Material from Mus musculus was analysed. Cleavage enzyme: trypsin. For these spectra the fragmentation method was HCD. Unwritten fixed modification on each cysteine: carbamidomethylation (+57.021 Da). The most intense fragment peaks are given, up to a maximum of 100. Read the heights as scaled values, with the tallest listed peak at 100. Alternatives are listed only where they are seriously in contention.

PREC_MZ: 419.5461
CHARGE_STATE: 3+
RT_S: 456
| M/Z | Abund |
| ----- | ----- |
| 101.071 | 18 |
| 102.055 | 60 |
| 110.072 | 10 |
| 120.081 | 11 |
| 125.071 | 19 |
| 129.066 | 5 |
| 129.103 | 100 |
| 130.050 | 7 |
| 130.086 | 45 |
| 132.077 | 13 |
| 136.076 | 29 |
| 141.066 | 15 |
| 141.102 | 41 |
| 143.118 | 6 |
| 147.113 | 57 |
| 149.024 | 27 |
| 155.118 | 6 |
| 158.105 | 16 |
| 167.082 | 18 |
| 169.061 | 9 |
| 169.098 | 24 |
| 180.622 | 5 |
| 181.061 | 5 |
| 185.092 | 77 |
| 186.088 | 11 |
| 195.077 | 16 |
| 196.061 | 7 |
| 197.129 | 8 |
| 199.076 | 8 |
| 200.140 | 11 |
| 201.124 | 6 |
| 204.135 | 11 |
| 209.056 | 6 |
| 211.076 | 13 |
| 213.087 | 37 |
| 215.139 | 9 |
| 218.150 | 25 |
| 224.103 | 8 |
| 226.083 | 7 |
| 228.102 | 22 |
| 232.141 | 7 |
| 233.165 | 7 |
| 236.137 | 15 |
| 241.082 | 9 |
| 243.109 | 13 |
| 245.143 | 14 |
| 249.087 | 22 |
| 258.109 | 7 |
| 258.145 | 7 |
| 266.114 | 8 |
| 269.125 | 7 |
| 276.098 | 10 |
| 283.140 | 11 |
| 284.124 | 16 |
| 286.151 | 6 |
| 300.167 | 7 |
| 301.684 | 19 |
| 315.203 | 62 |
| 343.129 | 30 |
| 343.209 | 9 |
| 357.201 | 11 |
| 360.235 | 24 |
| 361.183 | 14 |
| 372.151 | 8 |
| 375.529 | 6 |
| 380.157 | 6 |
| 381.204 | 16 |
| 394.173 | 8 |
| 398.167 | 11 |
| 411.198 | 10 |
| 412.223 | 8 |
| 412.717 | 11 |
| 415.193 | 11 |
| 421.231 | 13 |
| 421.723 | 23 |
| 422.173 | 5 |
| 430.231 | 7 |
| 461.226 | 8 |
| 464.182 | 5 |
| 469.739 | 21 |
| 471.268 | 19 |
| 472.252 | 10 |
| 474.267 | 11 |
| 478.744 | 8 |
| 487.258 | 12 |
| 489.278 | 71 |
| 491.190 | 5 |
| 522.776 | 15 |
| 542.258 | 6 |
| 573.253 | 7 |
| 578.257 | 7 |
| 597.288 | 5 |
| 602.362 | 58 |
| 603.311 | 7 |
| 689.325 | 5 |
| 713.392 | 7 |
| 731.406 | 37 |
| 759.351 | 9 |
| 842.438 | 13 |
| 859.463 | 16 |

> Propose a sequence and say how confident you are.
1. DPANQEIERGK | 99%

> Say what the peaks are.
immonium Q 101.071
immonium E 102.055
y1-H2O 129.103
y1-NH3 130.086
internal-PA-CO 141.102
y1 147.113
internal-PA 169.098
y3 2+ 180.622
a2 185.092
internal-AN 186.088
b2-H2O 195.077
y2 204.135
b2 213.087
y4-H2O 2+ 236.137
internal-NQ 243.109
y4 2+ 245.143
internal-QE 258.109
b3-H2O 266.114
internal-PAN 283.140
b3 284.124
internal-ER 286.151
y5 2+ 301.684
y3-NH3 343.209
y6-H2O 2+ 357.201
y3 360.235
internal-NQE 372.151
b4-H2O 380.157
y10 3+ 381.204
b4 398.167
internal-PANQ 411.198
y7-H2O 2+ 421.231
y7-NH3 2+ 421.723
y7 2+ 430.231
y4-H2O 471.268
y4-NH3 472.252
y8-NH3 2+ 478.744
y8 2+ 487.258
y4 489.278
y9 2+ 522.776
y5 602.362
y6-H2O 713.392
y6 731.406
y7-NH3 842.438
y7 859.463